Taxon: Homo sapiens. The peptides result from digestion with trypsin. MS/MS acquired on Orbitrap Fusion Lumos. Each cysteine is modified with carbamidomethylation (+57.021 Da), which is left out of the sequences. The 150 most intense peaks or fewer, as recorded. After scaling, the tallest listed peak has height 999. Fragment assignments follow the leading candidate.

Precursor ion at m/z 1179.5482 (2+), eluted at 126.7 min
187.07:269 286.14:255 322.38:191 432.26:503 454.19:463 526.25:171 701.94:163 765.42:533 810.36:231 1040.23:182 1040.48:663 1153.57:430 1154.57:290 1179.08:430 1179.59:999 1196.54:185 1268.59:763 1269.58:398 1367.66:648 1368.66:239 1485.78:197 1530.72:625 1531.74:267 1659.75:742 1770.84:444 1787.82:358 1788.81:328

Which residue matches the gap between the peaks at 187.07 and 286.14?
For a gap of 99.07, the match is valine (V), with residue mass 99.07.

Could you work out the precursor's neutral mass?
It comes to 2357.082 Da, via (m/z − 1.00728) × 2.

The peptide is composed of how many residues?
Residue count: 21.

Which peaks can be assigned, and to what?
187.07 b(2); 286.14 b(3); 432.26 y(4); 454.19 b(5)-H2O; 765.42 y(7); 810.36 b(8)-H2O; 1040.48 y(9); 1153.57 y(10); 1154.57 y(10) iso1; 1268.59 y(11); 1367.66 y(12); 1368.66 y(12) iso1; 1530.72 y(13); 1659.75 y(14); 1787.82 y(15); 1788.81 y(15) iso1

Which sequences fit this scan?
EGVGEVQEYVDICDYAVGLSR - 99%

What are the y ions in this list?
y4, y7, y9, y10, y11, y12, y13, y14 and y15.

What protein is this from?
Alpha-aminoadipic semialdehyde dehydrogenase (ALDH7A1, P49419), residues 142 to 162.

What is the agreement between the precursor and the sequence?
m/z (calc) = 1179.5495; error = -1.1 ppm.